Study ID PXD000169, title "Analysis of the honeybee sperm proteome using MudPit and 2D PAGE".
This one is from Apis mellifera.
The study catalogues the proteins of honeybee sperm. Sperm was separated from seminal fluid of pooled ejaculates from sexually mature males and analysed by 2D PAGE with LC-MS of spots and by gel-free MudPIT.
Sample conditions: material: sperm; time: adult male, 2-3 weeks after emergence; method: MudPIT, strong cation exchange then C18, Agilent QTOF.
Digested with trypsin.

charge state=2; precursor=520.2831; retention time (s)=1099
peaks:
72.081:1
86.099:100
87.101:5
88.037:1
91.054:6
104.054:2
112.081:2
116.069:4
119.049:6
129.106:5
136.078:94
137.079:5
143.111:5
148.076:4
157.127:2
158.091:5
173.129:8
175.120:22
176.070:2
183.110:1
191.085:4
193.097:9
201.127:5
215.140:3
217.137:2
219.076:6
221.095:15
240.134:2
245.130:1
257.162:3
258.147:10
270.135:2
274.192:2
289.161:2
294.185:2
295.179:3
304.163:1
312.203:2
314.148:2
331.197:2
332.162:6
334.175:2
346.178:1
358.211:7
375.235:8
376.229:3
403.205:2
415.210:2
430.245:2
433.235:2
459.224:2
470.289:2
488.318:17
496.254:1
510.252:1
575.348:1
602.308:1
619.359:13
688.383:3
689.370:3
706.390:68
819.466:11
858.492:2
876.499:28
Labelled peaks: 175.120 = y1 +R | 274.192 = y2 +V | 375.235 = y3 +T | 488.318 = y4 +I | 619.359 = y5 +M | 706.390 = y6 +S | 819.466 = y7 +I | 876.499 = y8 +G | 221.095 = b2 +YG | 334.175 = b3 +I | 158.091 = y1-NH3 | 257.162 = y2-NH3 | 358.211 = y3-NH3 | 688.383 = y6-H2O | 689.370 = y6-NH3 | 858.492 = y8-H2O | 430.245 = y8-NH3++ | 403.205 = b4-H2O | 193.097 = a2 | 173.129 = int. IS-CO | 183.110 = int. IS-H2O | 191.085 = int. SM-CO | 201.127 = int. IS | 215.140 = int. IT | 217.137 = int. MI-CO | 219.076 = int. SM | 240.134 = int. GIS-H2O | 245.130 = int. MI | 258.147 = int. GIS | 314.148 = int. ISM-H2O | 332.162 = int. ISM | 346.178 = int. MIT | 72.081 = Imm-V | 86.099 = Imm-L/I | 104.054 = Imm-M | 136.078 = Imm-Y | 87.101 = Imm-L/I 13C | 137.079 = Imm-Y 13C
Assignment: YGISMITVR (99%)
PTMs: none
Formula: C46H78N12O13S
Calculated monoisotopic mass: 1038.5532 Da
Precursor mass error: -1.5 ppm
Explained intensity: 88%
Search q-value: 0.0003
Precursor neutral mass: 1038.552 Da
Order taken from the database: none